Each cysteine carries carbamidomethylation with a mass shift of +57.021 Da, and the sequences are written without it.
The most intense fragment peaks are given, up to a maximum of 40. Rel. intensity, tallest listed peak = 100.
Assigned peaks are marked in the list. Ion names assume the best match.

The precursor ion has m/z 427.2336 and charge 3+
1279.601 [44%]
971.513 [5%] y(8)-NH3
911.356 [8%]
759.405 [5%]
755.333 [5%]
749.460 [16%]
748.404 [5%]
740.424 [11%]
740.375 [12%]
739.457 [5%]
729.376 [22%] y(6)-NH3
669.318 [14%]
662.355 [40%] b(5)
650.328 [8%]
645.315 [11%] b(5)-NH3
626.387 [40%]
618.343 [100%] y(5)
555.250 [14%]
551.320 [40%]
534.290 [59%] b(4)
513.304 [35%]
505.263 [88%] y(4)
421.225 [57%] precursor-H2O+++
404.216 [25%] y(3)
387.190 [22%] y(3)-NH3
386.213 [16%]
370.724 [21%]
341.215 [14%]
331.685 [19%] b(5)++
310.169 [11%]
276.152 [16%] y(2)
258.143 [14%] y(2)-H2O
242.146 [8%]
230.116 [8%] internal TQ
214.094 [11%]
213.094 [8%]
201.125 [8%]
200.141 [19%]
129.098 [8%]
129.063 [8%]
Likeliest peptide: KYELQLTQEK - near certain
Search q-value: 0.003; Source protein: Testis specific 10 (TSGA10, A0A8D1HWX1); Location: 419-428; Species: Sus scrofa; Observed mass: 1278.679 Da

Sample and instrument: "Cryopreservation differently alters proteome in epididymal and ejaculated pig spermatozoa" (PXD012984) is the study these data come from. The origin of the sample is Sus scrofa domesticus. Sample conditions: material: spermatozoa. The enzyme used for digestion was trypsin. The measurements were made on TripleTOF 5600.